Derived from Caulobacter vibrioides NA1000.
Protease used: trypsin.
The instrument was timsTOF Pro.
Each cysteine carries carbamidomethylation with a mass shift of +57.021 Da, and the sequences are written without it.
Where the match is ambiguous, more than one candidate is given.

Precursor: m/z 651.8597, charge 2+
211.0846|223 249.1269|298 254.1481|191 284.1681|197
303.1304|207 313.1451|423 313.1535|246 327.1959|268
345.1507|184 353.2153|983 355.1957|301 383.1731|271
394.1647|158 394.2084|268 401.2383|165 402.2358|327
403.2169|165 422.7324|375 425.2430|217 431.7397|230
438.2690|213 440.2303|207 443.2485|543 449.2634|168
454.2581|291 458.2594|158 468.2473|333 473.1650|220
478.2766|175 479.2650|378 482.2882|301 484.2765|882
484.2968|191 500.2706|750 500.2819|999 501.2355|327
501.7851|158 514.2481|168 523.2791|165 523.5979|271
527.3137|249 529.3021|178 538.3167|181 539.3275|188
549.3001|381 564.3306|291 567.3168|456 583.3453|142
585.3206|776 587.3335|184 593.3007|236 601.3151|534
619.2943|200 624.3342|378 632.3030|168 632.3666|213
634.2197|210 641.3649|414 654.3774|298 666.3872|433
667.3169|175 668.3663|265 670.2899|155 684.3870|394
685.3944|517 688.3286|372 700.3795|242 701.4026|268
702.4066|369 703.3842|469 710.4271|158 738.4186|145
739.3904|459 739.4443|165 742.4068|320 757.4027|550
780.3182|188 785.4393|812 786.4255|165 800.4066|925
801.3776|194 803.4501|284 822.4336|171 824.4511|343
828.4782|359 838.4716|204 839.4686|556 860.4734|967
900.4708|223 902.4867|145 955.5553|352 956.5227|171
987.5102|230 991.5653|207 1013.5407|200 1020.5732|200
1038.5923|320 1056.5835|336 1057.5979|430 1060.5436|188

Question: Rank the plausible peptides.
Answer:
1) TVVTTTVTGPVVE, almost certain, 99%

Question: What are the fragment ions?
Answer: 443.2485 (y4), 500.2706 (y5), 601.3151 (y6), 700.3795 (y7), 902.4867 (y9), 401.2383 (b4), 702.4066 (b7), 803.4501 (b8), 860.4734 (b9), 1056.5835 (b11), 425.2430 (y4-H2O), 484.2765 (b5-H2O), 585.3206 (b6-H2O), 684.3870 (b7-H2O), 785.4393 (b8-H2O), 1038.5923 (b11-H2O), 254.1481 (int(GPV)), 353.2153 (int(GPVV)), 355.1957 (int(VTGP)), 403.2169 (int(VTTT))

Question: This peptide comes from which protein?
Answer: Cell division protein DipM (dipM, A0A0H3C9Q9), residues 103 to 115.

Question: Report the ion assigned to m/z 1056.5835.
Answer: mz=1056.5835; ion=b11; description=the first 11 residues (TVVTTTVTGPV), charge 1+